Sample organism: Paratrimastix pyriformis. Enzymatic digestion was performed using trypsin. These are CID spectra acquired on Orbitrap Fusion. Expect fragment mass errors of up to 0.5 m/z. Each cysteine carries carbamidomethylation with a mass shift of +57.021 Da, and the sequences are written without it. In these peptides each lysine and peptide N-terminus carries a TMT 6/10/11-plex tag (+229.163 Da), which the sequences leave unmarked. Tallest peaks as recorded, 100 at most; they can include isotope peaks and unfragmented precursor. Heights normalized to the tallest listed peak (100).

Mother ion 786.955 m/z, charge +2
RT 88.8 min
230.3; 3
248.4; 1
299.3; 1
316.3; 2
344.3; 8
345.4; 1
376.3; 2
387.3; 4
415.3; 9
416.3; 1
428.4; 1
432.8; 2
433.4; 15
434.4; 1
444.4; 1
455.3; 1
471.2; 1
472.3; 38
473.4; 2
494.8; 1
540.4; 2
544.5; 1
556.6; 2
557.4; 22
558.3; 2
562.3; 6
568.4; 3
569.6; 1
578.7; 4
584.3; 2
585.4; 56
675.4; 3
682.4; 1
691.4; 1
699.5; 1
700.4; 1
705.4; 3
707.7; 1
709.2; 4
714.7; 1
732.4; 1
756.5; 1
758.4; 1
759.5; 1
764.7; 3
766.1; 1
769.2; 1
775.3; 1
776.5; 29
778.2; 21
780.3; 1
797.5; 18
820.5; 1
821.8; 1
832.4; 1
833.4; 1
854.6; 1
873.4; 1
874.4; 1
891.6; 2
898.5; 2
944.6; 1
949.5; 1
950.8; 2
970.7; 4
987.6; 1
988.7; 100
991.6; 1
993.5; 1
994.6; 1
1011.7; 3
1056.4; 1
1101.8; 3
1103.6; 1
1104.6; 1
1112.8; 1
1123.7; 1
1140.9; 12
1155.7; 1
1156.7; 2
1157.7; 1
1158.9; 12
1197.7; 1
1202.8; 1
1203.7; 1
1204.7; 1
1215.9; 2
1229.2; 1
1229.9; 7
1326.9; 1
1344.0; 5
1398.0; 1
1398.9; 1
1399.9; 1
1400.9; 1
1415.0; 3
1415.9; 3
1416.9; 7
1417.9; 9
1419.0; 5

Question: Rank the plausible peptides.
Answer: NAGIPDTLEGK - 99%

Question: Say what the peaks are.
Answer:
344.3  b1
376.3  y1
387.3  a2
415.3  b2
416.3  b2 isotope
433.4  y2
434.4  y2 isotope
472.3  b3
473.4  b3 isotope
557.4  a4
562.3  y3
568.4  b4-NH3
569.6  b4-NH3 isotope
585.4  b4
675.4  y4
776.5  y5
778.2  prec-H2O 2+
797.5  b6
891.6  y6
898.5  b7
970.7  y7-H2O
988.7  y7
1011.7  b8
1101.8  y8
1140.9  b9 or y9-H2O
1158.9  y9
1229.9  y10

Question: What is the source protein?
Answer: Uncharacterized protein (PAPYR_6440, A0ABQ8UF94), residues 159 to 169.